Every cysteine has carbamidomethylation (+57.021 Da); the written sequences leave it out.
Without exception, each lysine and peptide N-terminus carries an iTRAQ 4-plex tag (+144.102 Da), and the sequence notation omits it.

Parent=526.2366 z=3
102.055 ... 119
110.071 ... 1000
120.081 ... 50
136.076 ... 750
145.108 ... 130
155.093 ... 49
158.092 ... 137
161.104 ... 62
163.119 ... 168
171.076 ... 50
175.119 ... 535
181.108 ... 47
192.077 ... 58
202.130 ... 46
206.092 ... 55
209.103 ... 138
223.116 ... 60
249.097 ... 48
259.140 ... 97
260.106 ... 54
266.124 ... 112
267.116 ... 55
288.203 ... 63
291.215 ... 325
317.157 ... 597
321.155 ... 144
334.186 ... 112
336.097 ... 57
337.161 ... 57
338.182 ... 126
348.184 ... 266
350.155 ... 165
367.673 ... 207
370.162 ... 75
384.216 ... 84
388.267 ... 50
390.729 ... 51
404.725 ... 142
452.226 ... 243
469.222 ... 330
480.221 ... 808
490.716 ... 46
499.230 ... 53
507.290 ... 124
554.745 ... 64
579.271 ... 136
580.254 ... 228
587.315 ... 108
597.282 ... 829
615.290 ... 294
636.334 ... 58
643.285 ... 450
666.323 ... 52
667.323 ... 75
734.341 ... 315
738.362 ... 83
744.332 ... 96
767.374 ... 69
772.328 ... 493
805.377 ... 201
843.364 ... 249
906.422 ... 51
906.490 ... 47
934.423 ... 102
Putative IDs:
* GDYYEAHQMYR - 99%
Theoretical neutral mass: 1575.6898 Da
Error: -1.2 ppm
Cleavages seen: 10 of 10
Protein's organism: Mus musculus
Neutral mass: 1575.688 Da
Stretches of unproven order: none
Labelled peaks: 102.055 is immonium E, 110.071 is immonium H, 136.076 is immonium Y, 145.108 is whole tag, 158.092 is y1-17, 175.119 is y1, 181.108 is int(AH-28), 202.130 is b1, 209.103 is int(AH), 260.106 is int(QM), 266.124 is int(HQ), 317.157 is b2, 321.155 is y2-17, 337.161 is int(AHQ), 338.182 is y2, 367.673 is y5^2+, 452.226 is a3, 469.222 is y3, 480.221 is b3, 490.716 is b7^2+, 554.745 is b8^2+, 579.271 is y4-18, 580.254 is y4-17, 597.282 is y4, 615.290 is a4, 643.285 is b4, 734.341 is y5, 744.332 is a5, 772.328 is b5, 805.377 is y6, 843.364 is b6, 934.423 is y7

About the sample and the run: Organism(s): Mus musculus. Sample details: material: sperm; itraq mix: Cmtm4 knockout and wild type. The protease here was trypsin. Data were collected on Q Exactive.